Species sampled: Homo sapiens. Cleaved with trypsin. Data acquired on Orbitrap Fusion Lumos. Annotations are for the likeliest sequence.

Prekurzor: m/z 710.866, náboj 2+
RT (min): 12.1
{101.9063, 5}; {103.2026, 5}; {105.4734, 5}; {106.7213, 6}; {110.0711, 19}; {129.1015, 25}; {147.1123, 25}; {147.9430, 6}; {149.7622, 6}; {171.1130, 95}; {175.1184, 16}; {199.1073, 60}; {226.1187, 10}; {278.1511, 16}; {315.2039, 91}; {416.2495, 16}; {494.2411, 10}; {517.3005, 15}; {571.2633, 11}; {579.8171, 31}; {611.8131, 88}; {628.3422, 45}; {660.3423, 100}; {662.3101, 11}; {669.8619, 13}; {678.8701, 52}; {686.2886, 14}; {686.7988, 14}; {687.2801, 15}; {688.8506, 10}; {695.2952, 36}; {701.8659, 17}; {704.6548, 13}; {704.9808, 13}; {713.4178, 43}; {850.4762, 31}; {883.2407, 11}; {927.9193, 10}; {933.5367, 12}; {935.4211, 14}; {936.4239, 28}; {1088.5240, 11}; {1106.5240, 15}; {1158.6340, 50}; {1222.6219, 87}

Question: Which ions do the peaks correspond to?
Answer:
  147.1123 y_1 +K
  315.2039 y_3 +PA
  416.2495 y_4 +T
  517.3005 y_5 +T
  713.4178 y_7 +PV
  850.4762 y_8 +H
  1222.6219 y_11 +PQM(+15.99)
  611.8131 y_11++
  660.3423 y_12++ +P
  199.1073 b_2 +TP
  1106.5240 b_10
  129.1015 y_1-H2O
  579.8171 y_11-CH4SO++
  628.3422 y_12-CH4SO++
  278.1511 b_3-H2O
  494.2411 b_9-H2O++
  1088.5240 b_10-H2O
  171.1130 a_2
  678.8701 p-CH4SO++
  701.8659 p-H2O++
  226.1187 int PQ
  110.0711 immonium H

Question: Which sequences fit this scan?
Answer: TPPQM(+15.99)HPVTTPAK (99%)

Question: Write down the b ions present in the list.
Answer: b2 and b10.

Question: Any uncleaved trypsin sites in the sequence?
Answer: Missed sites: 0.

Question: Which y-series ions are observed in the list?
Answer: y1, y3, y4, y5, y7, y8, y11 and y12.

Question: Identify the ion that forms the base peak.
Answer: m/z: 660.3423 | Ion: y_12++ | Description: the last 12 residues (PPQMHPVTTPAK), charge 2+